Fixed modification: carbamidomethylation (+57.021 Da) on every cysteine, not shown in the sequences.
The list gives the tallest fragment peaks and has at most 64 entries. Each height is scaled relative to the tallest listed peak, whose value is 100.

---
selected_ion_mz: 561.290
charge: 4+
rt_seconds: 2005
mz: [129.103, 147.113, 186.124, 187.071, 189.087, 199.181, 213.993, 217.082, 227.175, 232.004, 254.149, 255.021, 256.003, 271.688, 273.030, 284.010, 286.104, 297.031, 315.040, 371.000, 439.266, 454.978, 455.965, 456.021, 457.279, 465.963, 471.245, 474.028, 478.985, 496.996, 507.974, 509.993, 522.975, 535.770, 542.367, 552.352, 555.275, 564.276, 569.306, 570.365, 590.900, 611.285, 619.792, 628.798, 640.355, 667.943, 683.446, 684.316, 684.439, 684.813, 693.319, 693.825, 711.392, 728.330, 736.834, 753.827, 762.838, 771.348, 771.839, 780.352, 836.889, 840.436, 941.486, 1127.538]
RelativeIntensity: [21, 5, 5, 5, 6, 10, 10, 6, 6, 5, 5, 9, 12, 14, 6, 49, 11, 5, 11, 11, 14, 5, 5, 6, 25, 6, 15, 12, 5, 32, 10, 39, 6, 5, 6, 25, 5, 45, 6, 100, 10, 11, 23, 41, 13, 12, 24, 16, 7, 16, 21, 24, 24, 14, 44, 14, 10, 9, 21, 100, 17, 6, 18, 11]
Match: GKGTILISSEEGETEANNHKK
Posterior probability: 0.99
Competing matches: -
Mods: none; Formula: C93H156N28O36; Monoisotopic mass: 2241.1237 Da; Bonds covered: 14 of 20; From protein: SUMO-activating enzyme subunit 2 (UBA2, Q9UBT2); Location: 485-505; Protein's organism: Homo sapiens; Observed mass: 2241.131 Da
Annotation: 129.103 (y1-H2O+), 147.113 (y1+), 186.124 (b2+), 187.071 (int(EG)), 189.087 (int(SE-CO)), 199.181 (int(IL-CO)), 217.082 (int(SE)), 227.175 (int(IL)), 439.266 (b5-H2O+), 457.279 (b5+), 471.245 (y8++), 535.770 (y9++), 542.367 (a6+), 552.352 (b6-H2O+), 555.275 (y10-H2O++), 564.276 (y10++), 570.365 (b6+), 619.792 (y11-H2O++), 628.798 (y11++), 640.355 (y5+), 683.446 (b7+), 684.316 (y12-H2O++), 684.813 (y12-NH3++), 693.319 (y12++), 693.825 (y12++ iso1), 711.392 (y6+), 728.330 (y13-NH3++), 736.834 (y13++), 771.348 (y14-H2O++), 771.839 (y14-NH3++), 780.352 (y14++), 836.889 (y15++), 840.436 (y7+), 941.486 (y8+), 1127.538 (y10+)

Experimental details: The biological source of the sample is Homo sapiens. Fragmentation by HCD.